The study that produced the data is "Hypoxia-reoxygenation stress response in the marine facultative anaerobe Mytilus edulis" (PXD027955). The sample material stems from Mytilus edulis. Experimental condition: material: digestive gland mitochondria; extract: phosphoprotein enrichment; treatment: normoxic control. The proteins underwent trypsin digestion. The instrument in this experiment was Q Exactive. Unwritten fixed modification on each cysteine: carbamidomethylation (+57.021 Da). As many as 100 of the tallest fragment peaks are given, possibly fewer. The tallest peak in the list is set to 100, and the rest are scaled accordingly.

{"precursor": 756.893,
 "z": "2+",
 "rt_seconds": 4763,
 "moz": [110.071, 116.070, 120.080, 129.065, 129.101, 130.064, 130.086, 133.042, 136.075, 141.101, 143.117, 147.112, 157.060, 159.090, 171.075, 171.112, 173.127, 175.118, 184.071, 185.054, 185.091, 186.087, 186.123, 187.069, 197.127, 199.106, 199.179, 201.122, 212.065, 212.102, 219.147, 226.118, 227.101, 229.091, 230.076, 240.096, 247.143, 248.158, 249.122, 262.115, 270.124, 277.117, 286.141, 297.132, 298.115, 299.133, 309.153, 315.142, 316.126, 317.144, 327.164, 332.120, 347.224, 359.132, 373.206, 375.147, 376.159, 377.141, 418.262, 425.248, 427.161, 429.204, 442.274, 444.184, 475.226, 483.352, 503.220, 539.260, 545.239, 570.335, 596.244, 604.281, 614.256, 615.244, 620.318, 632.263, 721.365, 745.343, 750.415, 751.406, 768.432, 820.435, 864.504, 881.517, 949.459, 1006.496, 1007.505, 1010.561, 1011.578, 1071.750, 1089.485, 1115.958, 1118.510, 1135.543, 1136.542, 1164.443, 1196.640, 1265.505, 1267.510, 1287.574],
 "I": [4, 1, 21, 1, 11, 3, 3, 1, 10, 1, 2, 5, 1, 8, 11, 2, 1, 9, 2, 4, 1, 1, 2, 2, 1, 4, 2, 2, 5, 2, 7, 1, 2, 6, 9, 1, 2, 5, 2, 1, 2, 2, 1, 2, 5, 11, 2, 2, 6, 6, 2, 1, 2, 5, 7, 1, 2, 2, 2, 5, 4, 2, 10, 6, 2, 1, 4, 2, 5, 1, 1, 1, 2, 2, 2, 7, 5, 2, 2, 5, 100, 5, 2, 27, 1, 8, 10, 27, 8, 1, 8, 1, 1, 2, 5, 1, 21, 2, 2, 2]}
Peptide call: STQWEIPTQPAVR
Certainty: high
Explained intensity: 55%; Bonds covered: 7 of 12; Protein match: E3 ubiquitin-protein ligase (MEDL_45704, A0A8S3TH29); Organism: Mytilus edulis; Observed mass: 1511.771 Da
Fragment assignments:
143.117 → int. AV-CO
159.090 → immonium W
171.075 → b2-H2O
171.112 → int. AV
175.118 → y1
199.106 → int. PT
226.118 → int. QP
298.115 → int. WE-H2O
299.133 → b3-H2O
309.153 → int. PTQ-H2O
315.142 → int. QW
316.126 → int. WE
317.144 → b3
327.164 → int. PTQ
425.248 → y4-NH3
442.274 → y4
444.184 → int. QWE
475.226 → a4
503.220 → b4
570.335 → y5
614.256 → b5-H2O
615.244 → b5-NH3
632.263 → b5
745.343 → b6
750.415 → y7-H2O
751.406 → y7-NH3
768.432 → y7
881.517 → y8
1010.561 → y9
1196.640 → y10